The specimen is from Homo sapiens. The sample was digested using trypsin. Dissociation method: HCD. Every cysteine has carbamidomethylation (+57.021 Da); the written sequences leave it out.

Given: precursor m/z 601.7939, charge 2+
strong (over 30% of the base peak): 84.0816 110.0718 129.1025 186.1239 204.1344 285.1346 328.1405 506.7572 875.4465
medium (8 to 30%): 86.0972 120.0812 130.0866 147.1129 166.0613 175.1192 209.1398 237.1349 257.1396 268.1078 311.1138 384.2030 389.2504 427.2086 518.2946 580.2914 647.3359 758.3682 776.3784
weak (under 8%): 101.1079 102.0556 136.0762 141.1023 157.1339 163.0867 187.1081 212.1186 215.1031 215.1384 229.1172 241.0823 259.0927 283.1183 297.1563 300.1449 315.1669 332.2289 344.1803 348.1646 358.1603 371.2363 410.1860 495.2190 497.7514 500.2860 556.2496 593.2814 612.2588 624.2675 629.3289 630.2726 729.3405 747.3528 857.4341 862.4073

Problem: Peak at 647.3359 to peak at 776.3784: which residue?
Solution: A difference of 129.0425 is observed; it matches glutamate (E), residue mass 129.0426.

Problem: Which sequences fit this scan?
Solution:
* (carb)-FHVEEEGKGK (prob. 0.99)

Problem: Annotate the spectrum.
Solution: 110.0718 imm H, 129.1025 y1-H2O, 328.1405 b2, 204.1344 y2, 875.4465 y8, 506.7572 y9++, 186.1239 y2-H2O, 84.0816 imm K-NH3, 776.3784 y7, 237.1349 int(HV), 209.1398 int(HV-CO), 389.2504 y4, 147.1129 y1, 120.0812 imm F, 427.2086 b3, 130.0866 y1-NH3, 758.3682 y7-H2O, 647.3359 y6, 518.2946 y5, 332.2289 y3, 497.7514 y9-H2O++, 163.0867 a1, 556.2496 b4, 315.1669 y6-H2O++, 187.1081 y2-NH3, 593.2814 precursor-NH3++, 300.1449 a2, 229.1172 int(VE), 241.0823 int(EE-H2O), 500.2860 y5-H2O, 259.0927 int(EE), 857.4341 y8-H2O, 495.2190 int(HVEE), 102.0556 imm E, 629.3289 y6-H2O, 358.1603 int(VEE), 101.1079 imm K

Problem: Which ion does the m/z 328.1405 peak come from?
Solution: Assignment for m/z 328.1405: b2, i.e. the first 2 residues (FH), charge 1+.

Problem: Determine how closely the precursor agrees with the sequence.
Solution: Error +0.4 ppm vs. calculated m/z 601.7937.